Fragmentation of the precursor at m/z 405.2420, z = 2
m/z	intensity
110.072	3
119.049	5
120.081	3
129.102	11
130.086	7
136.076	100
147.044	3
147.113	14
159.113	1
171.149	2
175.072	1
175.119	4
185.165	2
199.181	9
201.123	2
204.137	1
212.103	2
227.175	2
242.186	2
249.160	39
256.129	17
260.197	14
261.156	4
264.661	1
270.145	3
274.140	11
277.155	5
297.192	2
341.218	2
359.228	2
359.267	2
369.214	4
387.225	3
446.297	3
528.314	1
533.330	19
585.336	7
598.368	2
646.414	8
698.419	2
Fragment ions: 147.113 is y1 +K, 260.197 is y2 +L, 359.267 is y3 +V, 446.297 is y4 +S, 533.330 is y5 +S, 646.414 is y6 +L, 277.155 is b2 +YL, 129.102 is y1-H2O, 130.086 is y1-NH3, 242.186 is y2-H2O, 249.160 is a2, 175.072 is int SS, 201.123 is int LS, 256.129 is int SSV-H2O, 274.140 is int SSV, 387.225 is int LSSV, 136.076 is imm Y
Candidates: {"YLSSVLK": 0.70, "YLSSVIK": 0.30}
The I/L forms fit the peaks equally well.
Measured neutral mass: 808.469 Da

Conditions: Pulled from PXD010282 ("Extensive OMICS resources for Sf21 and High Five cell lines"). Organisms in this study: Spodoptera frugiperda and Trichoplusia ni. The protease here was trypsin. The peak lists were processed by MaxQuant, which moves fragments of known charge to their 1+ m/z.